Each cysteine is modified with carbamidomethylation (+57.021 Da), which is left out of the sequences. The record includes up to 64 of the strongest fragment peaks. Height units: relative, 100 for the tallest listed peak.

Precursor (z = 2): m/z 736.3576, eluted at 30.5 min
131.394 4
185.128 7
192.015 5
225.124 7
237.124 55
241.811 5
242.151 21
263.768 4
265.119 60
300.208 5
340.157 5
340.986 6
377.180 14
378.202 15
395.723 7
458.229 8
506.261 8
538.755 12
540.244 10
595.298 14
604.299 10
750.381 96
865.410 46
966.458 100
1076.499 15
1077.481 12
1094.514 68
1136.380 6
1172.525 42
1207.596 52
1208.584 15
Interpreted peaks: 966.46: y8, 750.38: y6, 1094.51: y9, 265.12: b2, 237.12: a2, 1207.60: y10, 865.41: y7, 242.15: internal LQ, 378.20: b3, 1076.50: y9-H2O, 595.30: y10-H2O²⁺, 377.18: y3, 538.76: y9-H2O²⁺, 1077.48: y9-NH3, 604.30: y10²⁺, 540.24: y4, 506.26: b4, 458.23: internal LQTD
Putative peptide: TYLQTDPLYSDR
Est. probability: 99%
Modified residues: none; Molecular formula: C65H98N16O23; Calculated mass: 1470.6991 Da; Explained intensity: 84%; Backbone bonds with an ion: 7 of 11; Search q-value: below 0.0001; Observed mass: 1470.701 Da; Stretches of unproven order: T1-Y2, P7-L8, S10-R12

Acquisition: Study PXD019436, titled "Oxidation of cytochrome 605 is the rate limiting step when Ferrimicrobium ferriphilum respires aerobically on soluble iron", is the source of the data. Source species: Ferrimicrobium acidiphilum DSM 19497. Sample conditions: strain: DSM 19497; material: cells. The peptides come from proteins digested with trypsin. Which instrument and fragmentation? Orbitrap Fusion and HCD.